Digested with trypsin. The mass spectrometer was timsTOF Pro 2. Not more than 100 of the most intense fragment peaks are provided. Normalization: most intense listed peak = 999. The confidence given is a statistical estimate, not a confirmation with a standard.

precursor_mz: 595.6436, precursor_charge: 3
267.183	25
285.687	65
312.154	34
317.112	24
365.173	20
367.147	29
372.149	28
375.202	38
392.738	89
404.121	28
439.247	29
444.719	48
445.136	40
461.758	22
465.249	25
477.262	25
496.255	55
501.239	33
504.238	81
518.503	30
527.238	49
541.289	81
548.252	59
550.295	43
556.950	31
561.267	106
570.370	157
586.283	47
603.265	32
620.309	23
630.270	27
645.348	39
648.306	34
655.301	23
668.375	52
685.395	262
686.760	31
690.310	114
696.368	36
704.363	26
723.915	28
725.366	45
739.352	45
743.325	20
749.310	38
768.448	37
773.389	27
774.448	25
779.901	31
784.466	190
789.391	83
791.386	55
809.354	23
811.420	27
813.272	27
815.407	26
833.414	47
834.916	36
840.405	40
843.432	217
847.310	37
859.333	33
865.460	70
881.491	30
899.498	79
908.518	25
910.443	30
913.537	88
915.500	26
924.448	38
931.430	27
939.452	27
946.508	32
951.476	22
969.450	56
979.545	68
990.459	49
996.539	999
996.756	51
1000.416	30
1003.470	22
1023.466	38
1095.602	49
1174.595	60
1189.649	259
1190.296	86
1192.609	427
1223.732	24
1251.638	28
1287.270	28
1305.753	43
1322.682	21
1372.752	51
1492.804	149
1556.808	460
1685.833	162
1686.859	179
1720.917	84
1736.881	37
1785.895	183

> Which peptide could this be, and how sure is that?
VEGEM(+15.99)KVPDVDIRGPK - 0.99

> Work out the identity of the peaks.
y9 (996.539), y14 (1556.808), y6 (685.395), y15^2 (843.432), y7 (784.466), y15 (1685.833), y5 (570.370), y14-CH4SO (1492.804), b6 (690.310), y7^2 (392.738), b7 (789.391), y8 (899.498), y5^2 (285.687), y6-NH3 (668.375), y10 (1095.602), y15-NH3^2 (834.916), int(PDVDIR) (696.368), int(VPD) (312.154), b9^2 (501.239), y8-H2O (881.491), y11 (1223.732)

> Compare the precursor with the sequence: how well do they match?
A theoretical m/z of 595.6452 puts the error at -2.7 ppm.

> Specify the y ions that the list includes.
y5, y6, y7, y8, y9, y10, y11, y14 and y15.